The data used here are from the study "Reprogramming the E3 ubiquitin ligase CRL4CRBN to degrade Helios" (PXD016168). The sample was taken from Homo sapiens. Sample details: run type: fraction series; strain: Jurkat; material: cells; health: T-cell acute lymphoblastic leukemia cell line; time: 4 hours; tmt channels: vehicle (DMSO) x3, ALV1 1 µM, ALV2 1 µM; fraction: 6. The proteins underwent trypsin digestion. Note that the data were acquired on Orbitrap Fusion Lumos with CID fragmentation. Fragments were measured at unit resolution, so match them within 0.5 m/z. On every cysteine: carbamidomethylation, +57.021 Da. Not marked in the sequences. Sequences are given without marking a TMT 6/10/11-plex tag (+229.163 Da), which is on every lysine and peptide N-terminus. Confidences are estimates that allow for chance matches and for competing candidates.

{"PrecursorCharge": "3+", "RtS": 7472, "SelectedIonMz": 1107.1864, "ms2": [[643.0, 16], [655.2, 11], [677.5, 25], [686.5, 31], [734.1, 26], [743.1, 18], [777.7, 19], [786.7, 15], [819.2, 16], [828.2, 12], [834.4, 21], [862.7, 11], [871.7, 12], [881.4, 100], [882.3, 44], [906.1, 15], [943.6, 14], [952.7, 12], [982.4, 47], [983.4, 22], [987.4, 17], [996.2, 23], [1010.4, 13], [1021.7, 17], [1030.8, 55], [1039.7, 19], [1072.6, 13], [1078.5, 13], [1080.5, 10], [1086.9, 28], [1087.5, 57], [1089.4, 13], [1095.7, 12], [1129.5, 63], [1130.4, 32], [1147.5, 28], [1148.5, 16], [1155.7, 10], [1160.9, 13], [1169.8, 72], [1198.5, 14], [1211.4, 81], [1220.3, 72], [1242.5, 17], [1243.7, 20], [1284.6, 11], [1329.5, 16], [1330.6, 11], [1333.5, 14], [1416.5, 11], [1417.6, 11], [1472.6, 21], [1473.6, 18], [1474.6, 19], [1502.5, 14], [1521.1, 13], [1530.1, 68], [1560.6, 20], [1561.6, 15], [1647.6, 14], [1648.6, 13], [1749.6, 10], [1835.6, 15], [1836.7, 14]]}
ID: SPVSFSPTDHSLSTSSGSSIFTPEYDDSR (99%)
Modified residues: only the fixed ones
Chemical formula: C140[13C]4H216N35[15N]O54
Calculated mass: 3318.5367 Da
Explained intensity: 66%
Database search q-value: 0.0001
From protein: Mitogen-activated protein kinase kinase kinase 2 (MAP3K2, Q9Y2U5)
Protein positions: 297-325
Organism: Homo sapiens
Observed mass: 3318.537 Da
Order not fixed by the main ion series: P2-S6, P7-D9, S13-T14, P23-E24, Y25-D27, S28-R29
Explained peaks: 655.2 y5, 881.4 y7, 982.4 y8, 1129.5 y9, 1242.5 y10, 1329.5 y11, 1416.5 y12, 1473.6 y13, 1560.6 y14, 1647.6 y15, 1835.6 y17, 1087.5 y20^2, 1243.7 y23^2, 1502.5 y28^2, 834.4 b6, 1147.5 b9, 1284.6 b10, 643.0 b10^2, 686.5 b11^2, 743.1 b12^2, 952.7 b17^2, 996.2 b18^2, 1039.7 b19^2, 1169.8 b21^2, 1220.3 b22^2, 1530.1 b27^2, 943.6 b17-18^2, 882.3 y7 M+1, 983.4 y8 M+1, 1130.4 y9 M+1, 1148.5 b9 M+1, 1330.6 y11 M+1, 1417.6 y12 M+1, 1474.6 y13 M+1, 1561.6 y14 M+1, 1648.6 y15 M+1, 1836.7 y17 M+1